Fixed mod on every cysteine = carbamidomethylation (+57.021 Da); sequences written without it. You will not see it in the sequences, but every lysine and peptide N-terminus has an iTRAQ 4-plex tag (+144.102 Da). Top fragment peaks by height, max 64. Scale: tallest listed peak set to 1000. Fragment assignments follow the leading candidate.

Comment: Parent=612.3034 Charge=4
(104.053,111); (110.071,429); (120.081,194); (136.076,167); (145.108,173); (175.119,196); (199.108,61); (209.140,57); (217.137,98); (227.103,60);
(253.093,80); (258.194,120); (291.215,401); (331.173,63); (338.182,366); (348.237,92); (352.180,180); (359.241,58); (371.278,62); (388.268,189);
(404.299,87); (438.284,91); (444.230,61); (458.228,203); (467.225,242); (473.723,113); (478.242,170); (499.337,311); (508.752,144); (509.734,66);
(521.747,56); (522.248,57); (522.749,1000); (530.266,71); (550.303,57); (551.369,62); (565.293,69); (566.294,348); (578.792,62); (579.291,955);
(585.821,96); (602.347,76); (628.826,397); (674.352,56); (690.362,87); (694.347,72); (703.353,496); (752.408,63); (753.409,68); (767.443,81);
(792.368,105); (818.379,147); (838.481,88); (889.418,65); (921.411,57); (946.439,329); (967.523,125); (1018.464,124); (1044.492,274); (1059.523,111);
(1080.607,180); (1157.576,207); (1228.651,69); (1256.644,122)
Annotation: y(1)+ +R = 175.119 | y(2)+ +Y = 338.182 | y(3)+ +E = 467.225 | y(4)+ +V = 566.294 | y(5)+ +H = 703.353 | y(5)++ = 352.180 | y(6)+ +D = 818.379 | y(7)+ +A = 889.418 | y(8)+ +G = 946.439 | y(8)++ = 473.723 | y(9)+ +L = 1059.523 | y(9)++ = 530.266 | b(6)++ = 458.228 | b(7)+ +E = 1044.492 | b(7)++ = 522.749 | b(8)+ +L = 1157.576 | b(8)++ = 579.291 | b(9)+ +V = 1256.644 | b(9)++ = 628.826 | b(10)++ +M = 694.347 | y(9)-NH3++ = 521.747 | a(9)+ = 1228.651 | internal PE-CO = 199.108 | internal PE = 227.103 | internal DH = 253.093 | immonium M = 104.053 | immonium H = 110.071 | immonium Y = 136.076 | intact tag = 145.108 | y(9)-NH3++ isotope = 522.248
Likeliest peptide: MRPEQEELVMLGADHVEYR (almost certain)
Chemical formula: C102[13C]3H168N29[15N]O33S2
Theoretical neutral mass: 2445.1902 Da
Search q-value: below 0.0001
Source protein: Protein-tyrosine sulfotransferase 2 (Tpst2, O88856)
Position in protein: 44-62
Organism: Mus musculus

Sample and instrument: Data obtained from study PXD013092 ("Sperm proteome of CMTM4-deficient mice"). Organism: Mus musculus. Sample details: material: sperm; itraq mix: Cmtm4 knockout and wild type. The digesting enzyme was trypsin. Recorded on Q Exactive.